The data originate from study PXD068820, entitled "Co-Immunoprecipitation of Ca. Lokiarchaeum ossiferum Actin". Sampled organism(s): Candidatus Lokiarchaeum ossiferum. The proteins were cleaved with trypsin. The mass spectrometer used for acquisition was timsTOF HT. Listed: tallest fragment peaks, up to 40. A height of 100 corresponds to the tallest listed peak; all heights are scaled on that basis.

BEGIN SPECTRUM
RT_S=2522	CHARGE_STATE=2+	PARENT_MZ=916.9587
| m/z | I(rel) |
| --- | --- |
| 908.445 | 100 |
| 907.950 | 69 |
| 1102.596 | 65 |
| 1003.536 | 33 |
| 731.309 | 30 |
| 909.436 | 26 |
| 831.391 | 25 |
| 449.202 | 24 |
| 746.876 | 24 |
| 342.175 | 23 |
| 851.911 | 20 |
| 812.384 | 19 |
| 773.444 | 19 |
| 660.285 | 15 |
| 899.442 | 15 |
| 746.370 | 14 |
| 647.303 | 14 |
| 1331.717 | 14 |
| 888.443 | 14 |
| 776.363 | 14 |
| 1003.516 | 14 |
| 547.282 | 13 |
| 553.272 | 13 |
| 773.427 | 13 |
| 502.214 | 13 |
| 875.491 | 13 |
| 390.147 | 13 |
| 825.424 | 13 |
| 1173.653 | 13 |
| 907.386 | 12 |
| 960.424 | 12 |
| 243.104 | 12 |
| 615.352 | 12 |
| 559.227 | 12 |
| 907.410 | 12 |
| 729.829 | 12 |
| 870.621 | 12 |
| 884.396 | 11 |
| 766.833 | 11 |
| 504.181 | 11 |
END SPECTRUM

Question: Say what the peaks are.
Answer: 773.444 -> y7 | 1003.536 -> y9 +ET | 1102.596 -> y10 +V | 1173.653 -> y11 +A | 1331.717 -> y13 +GT | 746.370 -> y14^2 +C[Carbamidomethyl] | 888.443 -> y17^2 +QGV | 243.104 -> b3 +GQG | 342.175 -> b4 +V | 502.214 -> b5 +C[Carbamidomethyl] | 559.227 -> b6 +G | 660.285 -> b7 +T | 731.309 -> b8 +A | 812.384 -> b9-H2O | 907.950 -> prec-H2O^2 | 908.445 -> prec-NH3^2 | 746.876 -> y14^2 13C

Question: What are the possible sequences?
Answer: GQGVC[Carbamidomethyl]GTAVETGEDIIVK, very strong, 99%